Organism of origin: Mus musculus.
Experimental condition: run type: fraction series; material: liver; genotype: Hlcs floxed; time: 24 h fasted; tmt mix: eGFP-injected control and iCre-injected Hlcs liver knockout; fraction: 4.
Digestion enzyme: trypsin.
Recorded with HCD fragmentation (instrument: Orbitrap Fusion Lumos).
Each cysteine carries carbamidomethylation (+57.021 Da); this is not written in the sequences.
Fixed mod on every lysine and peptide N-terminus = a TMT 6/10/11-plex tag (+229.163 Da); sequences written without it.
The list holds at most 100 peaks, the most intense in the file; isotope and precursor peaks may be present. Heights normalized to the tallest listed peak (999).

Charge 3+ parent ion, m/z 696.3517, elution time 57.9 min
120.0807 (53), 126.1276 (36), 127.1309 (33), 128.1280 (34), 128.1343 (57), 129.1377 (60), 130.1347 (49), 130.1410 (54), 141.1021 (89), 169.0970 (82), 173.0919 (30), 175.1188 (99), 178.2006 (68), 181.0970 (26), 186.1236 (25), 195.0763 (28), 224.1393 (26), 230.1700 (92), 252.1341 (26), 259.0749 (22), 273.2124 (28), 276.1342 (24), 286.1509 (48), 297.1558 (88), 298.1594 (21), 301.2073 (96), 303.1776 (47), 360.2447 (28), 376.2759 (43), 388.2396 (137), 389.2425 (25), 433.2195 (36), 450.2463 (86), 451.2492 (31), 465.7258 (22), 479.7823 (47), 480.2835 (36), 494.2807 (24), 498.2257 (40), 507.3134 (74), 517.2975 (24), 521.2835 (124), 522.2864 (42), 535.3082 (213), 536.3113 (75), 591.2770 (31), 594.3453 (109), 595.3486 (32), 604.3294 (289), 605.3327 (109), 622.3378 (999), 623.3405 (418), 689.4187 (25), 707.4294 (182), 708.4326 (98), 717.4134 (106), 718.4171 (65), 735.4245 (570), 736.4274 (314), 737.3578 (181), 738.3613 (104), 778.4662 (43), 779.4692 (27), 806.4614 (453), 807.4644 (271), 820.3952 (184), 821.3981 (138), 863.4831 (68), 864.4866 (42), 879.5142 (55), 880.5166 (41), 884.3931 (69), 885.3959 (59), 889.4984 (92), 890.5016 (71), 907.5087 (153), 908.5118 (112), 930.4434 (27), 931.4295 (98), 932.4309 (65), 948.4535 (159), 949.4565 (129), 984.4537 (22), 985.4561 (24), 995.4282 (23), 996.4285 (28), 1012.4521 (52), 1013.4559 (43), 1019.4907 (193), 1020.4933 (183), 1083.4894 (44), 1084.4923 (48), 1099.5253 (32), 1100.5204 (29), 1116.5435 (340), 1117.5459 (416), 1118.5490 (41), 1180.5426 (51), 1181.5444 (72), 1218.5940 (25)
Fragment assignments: 175.1188 [y1] | 303.1776 [y2] | 450.2463 [y3] | 521.2835 [y4] | 737.3578 [y6] | 884.3931 [y7] | 1012.4521 [y8] | 1083.4894 [y9] | 1180.5426 [y10] | 301.2073 [b1] | 388.2396 [b2] | 535.3082 [b3] | 622.3378 [b4] | 735.4245 [b5] | 806.4614 [b6] | 907.5087 [b7] | 286.1509 [y2-NH3] | 433.2195 [y3-NH3] | 820.3952 [y7-CH4SO] | 948.4535 [y8-CH4SO] | 995.4282 [y8-NH3] | 1019.4907 [y9-CH4SO] | 1116.5435 [y10-CH4SO] | 517.2975 [b3-H2O] | 604.3294 [b4-H2O] | 717.4134 [b5-H2O] | 889.4984 [b7-H2O] | 273.2124 [a1] | 360.2447 [a2] | 507.3134 [a3] | 594.3453 [a4] | 707.4294 [a5] | 778.4662 [a6] | 879.5142 [a7] | 141.1021 [internal PA-CO] | 169.0970 [internal PA] | 173.0919 [internal AT] | 276.1342 [internal FQ] | 297.1558 [internal PAQ] | 120.0807 [immonium F] | 230.1700 [tag ion] | 126.1276 [tag reporter] | 127.1309 [tag reporter] | 128.1280 [tag reporter] | 128.1343 [tag reporter] | 129.1377 [tag reporter] | 130.1347 [tag reporter] | 130.1410 [tag reporter] | 298.1594 [internal PAQ iso1] | 389.2425 [b2 iso1] | 451.2492 [y3 iso1] | 522.2864 [y4 iso1] | 536.3113 [b3 iso1] | 595.3486 [a4 iso1] | 605.3327 [b4-H2O iso1] | 623.3405 [b4 iso1] | 708.4326 [a5 iso1] | 718.4171 [b5-H2O iso1] | 736.4274 [b5 iso1] | 738.3613 [y6 iso1] | 779.4692 [a6 iso1] | 807.4644 [b6 iso1] | 821.3981 [y7-CH4SO iso1] | 880.5166 [a7 iso1] | 885.3959 [y7 iso1] | 890.5016 [b7-H2O iso1] | 908.5118 [b7 iso1] | 949.4565 [y8-CH4SO iso1] | 996.4285 [y8-NH3 iso1] | 1013.4559 [y8 iso1] | 1020.4933 [y9-CH4SO iso1] | 1084.4923 [y9 iso1] | 1117.5459 [y10-CH4SO iso1] | 1118.5490 [y10-CH4SO iso2] | 1181.5444 [y10 iso1]
ID: ASFSLATPAQM[+15.9949]DTAFQR
How sure: 95%
Precursor mass error: -1.1 ppm; Intensity explained: 91%; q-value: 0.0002; Protein: Kynurenine/alpha-aminoadipate aminotransferase, mitochondrial (Aadat, Q9WVM8); Residues: 400-416; Species: Mus musculus